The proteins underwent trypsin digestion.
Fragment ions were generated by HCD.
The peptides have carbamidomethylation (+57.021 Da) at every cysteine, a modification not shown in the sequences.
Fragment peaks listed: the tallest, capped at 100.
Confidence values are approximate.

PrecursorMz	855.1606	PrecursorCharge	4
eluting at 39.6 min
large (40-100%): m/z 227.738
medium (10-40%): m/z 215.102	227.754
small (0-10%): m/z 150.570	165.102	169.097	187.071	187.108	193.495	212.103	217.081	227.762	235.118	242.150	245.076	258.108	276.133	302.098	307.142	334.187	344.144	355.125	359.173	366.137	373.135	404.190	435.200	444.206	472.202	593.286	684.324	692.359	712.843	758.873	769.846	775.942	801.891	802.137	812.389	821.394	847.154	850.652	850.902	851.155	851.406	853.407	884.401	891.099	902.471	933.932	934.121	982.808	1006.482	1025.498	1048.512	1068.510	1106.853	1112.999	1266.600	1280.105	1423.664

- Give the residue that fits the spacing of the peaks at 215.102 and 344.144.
  The two peaks differ by 129.042; this matches glutamate (E), residue mass 129.043.

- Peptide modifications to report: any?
  No, nothing to report.

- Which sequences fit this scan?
  VDEGAFQLPHVMQVVTQDGTGASHTTYLQCK
Estimated probability: 99%

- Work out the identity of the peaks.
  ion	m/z
a2	187.108
b2	215.102
internal EGA	258.108
internal GAF	276.133
internal DEG	302.098
y2	307.142
internal PHV	334.187
b3	344.144
internal VMQ	359.173
internal DEGA	373.135
internal GAFQ	404.190
y3	435.200
a5	444.206
b5	472.202
internal PHVMQ	593.286
y14^2+	769.846
y6	812.389
precursor-18^4+	850.652
precursor-17^4+	850.902
precursor-17^4+ M+1	851.155
precursor-17^4+ M+2	851.406
y23^3+	853.407
y16^2+	884.401
y24^3+	891.099
y17^2+	933.932
y26^3+	982.808
y27^3+	1006.482
y28^3+	1025.498
y29^3+	1068.510
y30^3+	1106.853
y13	1423.664